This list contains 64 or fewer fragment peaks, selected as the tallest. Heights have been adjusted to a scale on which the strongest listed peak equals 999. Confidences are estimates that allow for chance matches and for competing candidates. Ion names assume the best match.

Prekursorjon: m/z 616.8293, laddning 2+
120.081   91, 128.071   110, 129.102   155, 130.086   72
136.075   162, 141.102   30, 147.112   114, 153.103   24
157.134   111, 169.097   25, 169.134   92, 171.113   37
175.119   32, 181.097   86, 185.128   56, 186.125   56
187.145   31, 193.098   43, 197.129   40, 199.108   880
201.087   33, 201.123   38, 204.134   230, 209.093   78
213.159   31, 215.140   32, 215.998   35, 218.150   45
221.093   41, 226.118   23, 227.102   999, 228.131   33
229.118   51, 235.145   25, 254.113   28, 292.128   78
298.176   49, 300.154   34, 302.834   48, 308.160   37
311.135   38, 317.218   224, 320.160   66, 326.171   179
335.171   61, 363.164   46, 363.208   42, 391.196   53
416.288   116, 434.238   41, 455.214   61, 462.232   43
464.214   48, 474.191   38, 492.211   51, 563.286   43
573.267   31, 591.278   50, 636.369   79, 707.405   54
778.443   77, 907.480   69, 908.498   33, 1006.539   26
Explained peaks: 147.112 y1 +K, 204.134 y2 +G, 317.218 y3 +L, 416.288 y4 +V, 636.369 y6 +GY, 707.405 y7 +A, 778.443 y8 +A, 907.480 y9 +E, 227.102 b2 +[Delta:H(2)C(2)]-EA, 326.171 b3 +V, 455.214 b4 +E, 129.102 y1-H2O, 130.086 y1-NH3, 186.125 y2-H2O, 209.093 b2-H2O, 308.160 b3-H2O, 128.071 a1, 199.108 a2, 298.176 a3, 171.113 int. AV, 193.098 int. GY-CO, 201.087 int. EA, 201.123 int. VE-CO, 213.159 int. VL, 221.093 int. GY, 229.118 int. VE, 292.128 int. AGY, 300.154 int. AVE, 320.160 int. GYV, 363.164 int. AAGY, 391.196 int. AGYV, 136.075 immonium Y
Candidate: [Delta:H(2)C(2)]-EAVEAAGYVLGK - 0.90
Error: -0.7 ppm; Share of listed intensity explained: 75%

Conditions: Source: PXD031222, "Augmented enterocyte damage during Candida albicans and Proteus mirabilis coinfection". The study covers Candida albicans and Proteus mirabilis HI4320. For digestion, trypsin was used. The mass spectrometer used for acquisition was Q Exactive HF.